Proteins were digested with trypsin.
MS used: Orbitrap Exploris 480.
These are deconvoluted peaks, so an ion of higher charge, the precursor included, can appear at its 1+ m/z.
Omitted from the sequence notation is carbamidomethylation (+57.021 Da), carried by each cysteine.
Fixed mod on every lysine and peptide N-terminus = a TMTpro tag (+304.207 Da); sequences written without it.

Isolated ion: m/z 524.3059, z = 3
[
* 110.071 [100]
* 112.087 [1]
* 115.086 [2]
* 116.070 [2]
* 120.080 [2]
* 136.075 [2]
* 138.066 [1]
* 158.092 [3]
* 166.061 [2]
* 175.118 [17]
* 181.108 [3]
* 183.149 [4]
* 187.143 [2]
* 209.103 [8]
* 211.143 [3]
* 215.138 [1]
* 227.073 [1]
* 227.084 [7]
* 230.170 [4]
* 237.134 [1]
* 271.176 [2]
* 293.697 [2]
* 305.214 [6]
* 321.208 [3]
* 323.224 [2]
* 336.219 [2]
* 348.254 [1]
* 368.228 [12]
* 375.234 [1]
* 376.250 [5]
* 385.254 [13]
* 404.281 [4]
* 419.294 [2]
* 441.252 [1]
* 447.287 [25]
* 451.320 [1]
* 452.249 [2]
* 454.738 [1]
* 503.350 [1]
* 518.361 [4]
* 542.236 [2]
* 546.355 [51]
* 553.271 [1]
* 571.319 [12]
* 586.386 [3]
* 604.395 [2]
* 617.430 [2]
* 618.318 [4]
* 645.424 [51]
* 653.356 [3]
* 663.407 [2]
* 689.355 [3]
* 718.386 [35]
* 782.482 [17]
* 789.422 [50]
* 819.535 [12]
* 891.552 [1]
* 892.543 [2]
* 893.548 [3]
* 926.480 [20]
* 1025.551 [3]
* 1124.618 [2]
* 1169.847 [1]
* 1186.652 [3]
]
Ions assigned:
175.12 → y1
385.25 → y3
571.32 → y5
718.39 → y6
789.42 → y7
926.48 → y8
1025.55 → y9
1124.62 → y10
376.25 → b1
447.29 → b2
546.36 → b3
645.42 → b4
782.48 → b5
1186.65 → b9
158.09 → y1-NH3
271.18 → y2-NH3
368.23 → y3-NH3
454.74 → y8-H2O 2+
348.25 → a1
419.29 → a2
518.36 → a3
617.43 → a4
181.11 → internal HA-CO
183.15 → internal PL-CO
209.10 → internal HA
211.14 → internal PL
237.13 → internal VH
110.07 → immonium H
112.09 → immonium R-NH3
120.08 → immonium F
305.21 → cleaved tag
Hits:
1. AAVVHAFGEPLR, near certain, 99%
Formula: C66[13C]7H116N18[15N]2O18 | Matched intensity: 85% | Bond coverage: 9 of 11 | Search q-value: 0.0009 | Precursor neutral mass: 1569.896 Da | Order not fixed by the main ion series: G8-E9, P10-L11